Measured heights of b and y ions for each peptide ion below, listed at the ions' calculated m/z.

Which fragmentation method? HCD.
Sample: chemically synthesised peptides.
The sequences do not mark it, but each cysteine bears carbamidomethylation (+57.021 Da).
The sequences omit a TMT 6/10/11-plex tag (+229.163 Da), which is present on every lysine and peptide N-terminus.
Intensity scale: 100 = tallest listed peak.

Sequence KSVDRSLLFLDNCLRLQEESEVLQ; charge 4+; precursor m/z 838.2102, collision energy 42
m/z = 147.076 | RelativeIntensity = 100 | label = y1
m/z = 260.160 | RelativeIntensity = 37 | label = y2
m/z = 444.781 | RelativeIntensity = 14 | label = b4++
m/z = 502.313 | RelativeIntensity = 8 | label = b9+++
m/z = 522.832 | RelativeIntensity = 7 | label = b5++
m/z = 540.008 | RelativeIntensity = 3 | label = b10+++
m/z = 566.348 | RelativeIntensity = 3 | label = b6++
m/z = 578.350 | RelativeIntensity = 12 | label = b11+++
m/z = 587.428 | RelativeIntensity = 5 | label = b1
m/z = 616.365 | RelativeIntensity = 3 | label = b12+++
m/z = 622.890 | RelativeIntensity = 7 | label = b7++
m/z = 669.708 | RelativeIntensity = 3 | label = b13+++
m/z = 679.432 | RelativeIntensity = 11 | label = b8++
m/z = 752.966 | RelativeIntensity = 11 | label = b9++
m/z = 759.437 | RelativeIntensity = 8 | label = b15+++
m/z = 797.131 | RelativeIntensity = 2 | label = b16+++
m/z = 809.508 | RelativeIntensity = 6 | label = b10++
m/z = 839.817 | RelativeIntensity = 6 | label = b17+++
m/z = 867.022 | RelativeIntensity = 43 | label = b11++
m/z = 882.832 | RelativeIntensity = 10 | label = b18+++
m/z = 888.555 | RelativeIntensity = 22 | label = b4
m/z = 924.043 | RelativeIntensity = 5 | label = b12++
m/z = 925.846 | RelativeIntensity = 13 | label = b19+++
m/z = 954.856 | RelativeIntensity = 12 | label = b20+++
m/z = 997.871 | RelativeIntensity = 25 | label = b21+++
m/z = 1004.059 | RelativeIntensity = 4 | label = b13++
m/z = 1060.601 | RelativeIntensity = 3 | label = b14++

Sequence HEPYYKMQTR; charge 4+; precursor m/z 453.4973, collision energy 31
m/z = 175.119 | RelativeIntensity = 9 | label = y1
m/z = 184.118 | RelativeIntensity = 11 | label = b1++
m/z = 248.639 | RelativeIntensity = 19 | label = b2++
m/z = 268.136 | RelativeIntensity = 1 | label = y4++
m/z = 276.167 | RelativeIntensity = 4 | label = y2
m/z = 297.166 | RelativeIntensity = 40 | label = b3++
m/z = 367.229 | RelativeIntensity = 66 | label = b1
m/z = 378.698 | RelativeIntensity = 5 | label = b4++
m/z = 404.225 | RelativeIntensity = 7 | label = y3
m/z = 426.241 | RelativeIntensity = 7 | label = b6+++
m/z = 439.239 | RelativeIntensity = 33 | label = y8+++
m/z = 446.765 | RelativeIntensity = 46 | label = y5++
m/z = 460.229 | RelativeIntensity = 1 | label = b5++
m/z = 482.253 | RelativeIntensity = 2 | label = y9+++
m/z = 496.272 | RelativeIntensity = 53 | label = b2
m/z = 528.297 | RelativeIntensity = 100 | label = y6++
m/z = 535.266 | RelativeIntensity = 15 | label = y4
m/z = 593.324 | RelativeIntensity = 4 | label = b3
m/z = 609.829 | RelativeIntensity = 54 | label = y7++
m/z = 638.858 | RelativeIntensity = 3 | label = b6++
m/z = 658.355 | RelativeIntensity = 77 | label = y8++
m/z = 722.876 | RelativeIntensity = 3 | label = y9++
m/z = 756.388 | RelativeIntensity = 6 | label = b4

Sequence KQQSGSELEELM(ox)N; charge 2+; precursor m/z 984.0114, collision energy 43
m/z = 133.061 | RelativeIntensity = 5 | label = y1
m/z = 280.096 | RelativeIntensity = 19 | label = y2
m/z = 393.180 | RelativeIntensity = 1 | label = y3
m/z = 537.819 | RelativeIntensity = 26 | label = b6++
m/z = 587.428 | RelativeIntensity = 21 | label = b1
m/z = 602.340 | RelativeIntensity = 100 | label = b7++
m/z = 658.882 | RelativeIntensity = 32 | label = b8++
m/z = 715.487 | RelativeIntensity = 8 | label = b2
m/z = 723.404 | RelativeIntensity = 40 | label = b9++
m/z = 787.925 | RelativeIntensity = 14 | label = b10++
m/z = 843.545 | RelativeIntensity = 7 | label = b3
m/z = 930.577 | RelativeIntensity = 3 | label = b4
m/z = 987.599 | RelativeIntensity = 3 | label = b5
m/z = 1074.631 | RelativeIntensity = 4 | label = b6
m/z = 1203.673 | RelativeIntensity = 10 | label = b7
m/z = 1316.757 | RelativeIntensity = 2 | label = b8
m/z = 1445.800 | RelativeIntensity = 3 | label = b9

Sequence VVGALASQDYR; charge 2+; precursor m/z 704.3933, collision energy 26
m/z = 175.119 | RelativeIntensity = 6 | label = y1
m/z = 329.239 | RelativeIntensity = 21 | label = b1
m/z = 338.182 | RelativeIntensity = 100 | label = y2
m/z = 428.307 | RelativeIntensity = 12 | label = b2
m/z = 485.328 | RelativeIntensity = 3 | label = b3
m/z = 556.366 | RelativeIntensity = 7 | label = b4
m/z = 668.300 | RelativeIntensity = 2 | label = y5
m/z = 669.450 | RelativeIntensity = 10 | label = b5
m/z = 739.337 | RelativeIntensity = 4 | label = y6
m/z = 740.487 | RelativeIntensity = 9 | label = b6
m/z = 827.519 | RelativeIntensity = 4 | label = b7
m/z = 852.421 | RelativeIntensity = 3 | label = y7
m/z = 923.458 | RelativeIntensity = 2 | label = y8
m/z = 955.577 | RelativeIntensity = 2 | label = b8
m/z = 980.480 | RelativeIntensity = 11 | label = y9
m/z = 1070.604 | RelativeIntensity = 57 | label = b9
m/z = 1079.548 | RelativeIntensity = 18 | label = y10
m/z = 1233.668 | RelativeIntensity = 2 | label = b10

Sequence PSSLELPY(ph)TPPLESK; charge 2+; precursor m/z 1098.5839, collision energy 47
m/z = 327.223 | RelativeIntensity = 2 | label = b1
m/z = 376.276 | RelativeIntensity = 24 | label = y1
m/z = 414.255 | RelativeIntensity = 36 | label = b2
m/z = 463.308 | RelativeIntensity = 36 | label = y2
m/z = 501.287 | RelativeIntensity = 81 | label = b3
m/z = 592.350 | RelativeIntensity = 17 | label = y3
m/z = 614.371 | RelativeIntensity = 51 | label = b4
m/z = 705.434 | RelativeIntensity = 6 | label = y4
m/z = 743.414 | RelativeIntensity = 100 | label = b5
m/z = 802.487 | RelativeIntensity = 20 | label = y5
m/z = 856.498 | RelativeIntensity = 22 | label = b6
m/z = 899.540 | RelativeIntensity = 28 | label = y6
m/z = 953.551 | RelativeIntensity = 2 | label = b7

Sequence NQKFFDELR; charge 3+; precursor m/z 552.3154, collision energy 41
m/z = 175.119 | RelativeIntensity = 94 | label = y1
m/z = 288.203 | RelativeIntensity = 100 | label = y2
m/z = 344.213 | RelativeIntensity = 22 | label = b1
m/z = 415.268 | RelativeIntensity = 30 | label = b3++
m/z = 417.246 | RelativeIntensity = 60 | label = y3
m/z = 472.272 | RelativeIntensity = 15 | label = b2
m/z = 488.803 | RelativeIntensity = 21 | label = b4++
m/z = 532.273 | RelativeIntensity = 7 | label = y4
m/z = 562.337 | RelativeIntensity = 8 | label = b5++
m/z = 592.337 | RelativeIntensity = 3 | label = y7++
m/z = 619.850 | RelativeIntensity = 95 | label = b6++
m/z = 656.367 | RelativeIntensity = 5 | label = y8++
m/z = 679.341 | RelativeIntensity = 9 | label = y5
m/z = 684.372 | RelativeIntensity = 24 | label = b7++
m/z = 826.409 | RelativeIntensity = 12 | label = y6

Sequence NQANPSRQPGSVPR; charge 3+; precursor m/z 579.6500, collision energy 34
m/z = 175.119 | RelativeIntensity = 25 | label = y1
m/z = 272.172 | RelativeIntensity = 25 | label = y2
m/z = 306.677 | RelativeIntensity = 25 | label = y6++
m/z = 499.272 | RelativeIntensity = 100 | label = b7++
m/z = 540.799 | RelativeIntensity = 25 | label = y10++
m/z = 543.309 | RelativeIntensity = 25 | label = b3
m/z = 563.302 | RelativeIntensity = 50 | label = b8++
m/z = 612.346 | RelativeIntensity = 75 | label = y6
m/z = 657.352 | RelativeIntensity = 50 | label = b4
m/z = 683.855 | RelativeIntensity = 50 | label = b11++
m/z = 733.389 | RelativeIntensity = 75 | label = b12++
m/z = 740.405 | RelativeIntensity = 25 | label = y7

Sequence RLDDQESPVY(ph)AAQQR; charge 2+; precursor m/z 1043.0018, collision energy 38
m/z = 175.119 | RelativeIntensity = 44 | label = y1
m/z = 303.178 | RelativeIntensity = 15 | label = y2
m/z = 386.271 | RelativeIntensity = 28 | label = b1
m/z = 431.236 | RelativeIntensity = 10 | label = y3
m/z = 499.355 | RelativeIntensity = 9 | label = b2
m/z = 502.273 | RelativeIntensity = 10 | label = y4
m/z = 537.275 | RelativeIntensity = 4 | label = b7++
m/z = 573.310 | RelativeIntensity = 12 | label = y5
m/z = 614.382 | RelativeIntensity = 57 | label = b3
m/z = 635.335 | RelativeIntensity = 9 | label = b9++
m/z = 729.409 | RelativeIntensity = 100 | label = b4
m/z = 756.850 | RelativeIntensity = 11 | label = b10++
m/z = 792.369 | RelativeIntensity = 9 | label = b11++
m/z = 816.340 | RelativeIntensity = 6 | label = y6
m/z = 827.887 | RelativeIntensity = 4 | label = b12++
m/z = 857.468 | RelativeIntensity = 6 | label = b5
m/z = 891.917 | RelativeIntensity = 3 | label = b13++
m/z = 955.946 | RelativeIntensity = 5 | label = b14++
m/z = 986.510 | RelativeIntensity = 25 | label = b6
m/z = 1012.461 | RelativeIntensity = 23 | label = y8
m/z = 1073.542 | RelativeIntensity = 12 | label = b7
m/z = 1099.493 | RelativeIntensity = 18 | label = y9
m/z = 1228.536 | RelativeIntensity = 3 | label = y10
m/z = 1269.664 | RelativeIntensity = 6 | label = b9
m/z = 1356.594 | RelativeIntensity = 4 | label = y11
m/z = 1471.621 | RelativeIntensity = 12 | label = y12
m/z = 1583.730 | RelativeIntensity = 2 | label = b11
m/z = 1586.648 | RelativeIntensity = 2 | label = y13
m/z = 1654.768 | RelativeIntensity = 2 | label = b12
m/z = 1699.732 | RelativeIntensity = 3 | label = y14
m/z = 1782.826 | RelativeIntensity = 3 | label = b13

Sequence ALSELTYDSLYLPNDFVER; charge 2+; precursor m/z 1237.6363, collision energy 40
m/z = 175.119 | RelativeIntensity = 53 | label = y1
m/z = 301.207 | RelativeIntensity = 78 | label = b1
m/z = 304.162 | RelativeIntensity = 6 | label = y2
m/z = 403.230 | RelativeIntensity = 6 | label = y3
m/z = 414.291 | RelativeIntensity = 45 | label = b2
m/z = 501.323 | RelativeIntensity = 35 | label = b3
m/z = 550.298 | RelativeIntensity = 100 | label = y4
m/z = 630.366 | RelativeIntensity = 74 | label = b4
m/z = 665.325 | RelativeIntensity = 7 | label = y5
m/z = 743.450 | RelativeIntensity = 43 | label = b5
m/z = 844.498 | RelativeIntensity = 32 | label = b6
m/z = 876.421 | RelativeIntensity = 48 | label = y7
m/z = 989.505 | RelativeIntensity = 21 | label = y8
m/z = 1007.561 | RelativeIntensity = 10 | label = b7
m/z = 1122.588 | RelativeIntensity = 34 | label = b8
m/z = 1152.568 | RelativeIntensity = 15 | label = y9
m/z = 1209.620 | RelativeIntensity = 26 | label = b9
m/z = 1265.652 | RelativeIntensity = 10 | label = y10
m/z = 1322.704 | RelativeIntensity = 12 | label = b10
m/z = 1352.684 | RelativeIntensity = 58 | label = y11
m/z = 1467.711 | RelativeIntensity = 10 | label = y12
m/z = 1485.767 | RelativeIntensity = 8 | label = b11
m/z = 1630.775 | RelativeIntensity = 8 | label = y13
m/z = 1731.822 | RelativeIntensity = 8 | label = y14
m/z = 1844.906 | RelativeIntensity = 5 | label = y15